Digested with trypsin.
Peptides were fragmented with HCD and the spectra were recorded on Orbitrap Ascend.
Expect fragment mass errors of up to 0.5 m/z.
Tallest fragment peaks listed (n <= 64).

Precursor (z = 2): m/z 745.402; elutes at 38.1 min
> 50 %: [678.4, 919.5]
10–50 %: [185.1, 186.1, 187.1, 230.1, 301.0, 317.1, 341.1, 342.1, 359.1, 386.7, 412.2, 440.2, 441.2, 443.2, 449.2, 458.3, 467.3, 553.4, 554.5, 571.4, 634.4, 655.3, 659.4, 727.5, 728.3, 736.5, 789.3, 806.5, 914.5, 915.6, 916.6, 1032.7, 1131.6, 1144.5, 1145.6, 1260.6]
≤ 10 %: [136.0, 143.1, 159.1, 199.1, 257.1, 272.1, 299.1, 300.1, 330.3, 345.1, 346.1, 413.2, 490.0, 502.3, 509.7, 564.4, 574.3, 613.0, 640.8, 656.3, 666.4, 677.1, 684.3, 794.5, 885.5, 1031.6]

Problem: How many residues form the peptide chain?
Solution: A total of 13 residues.

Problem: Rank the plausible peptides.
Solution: QTEVLLQPNPNAR(+10) - almost certain, 99%

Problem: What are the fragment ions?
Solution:
ion	m/z
y1 +R(+10)	185.1
y4 +PNA	467.3
y6 +PN	678.4
y7 +Q	806.5
y8 +L	919.5
y9 +L	1032.7
y10 +V	1131.6
y11 +E	1260.6
b2 +QT	230.1
b3 +E	359.1
b4 +V	458.3
b5 +L	571.4
b6 +L	684.3
b3-H2O	341.1
b4-H2O	440.2
b4-NH3	441.2
b5-H2O	553.4
b6-H2O	666.4
b7-H2O	794.5
p-H2O²⁺	736.5

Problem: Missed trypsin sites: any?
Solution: It has none.

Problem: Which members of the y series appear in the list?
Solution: y1, y4, y6, y7, y8, y9, y10 and y11.

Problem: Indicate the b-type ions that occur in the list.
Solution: b2, b3, b4, b5 and b6.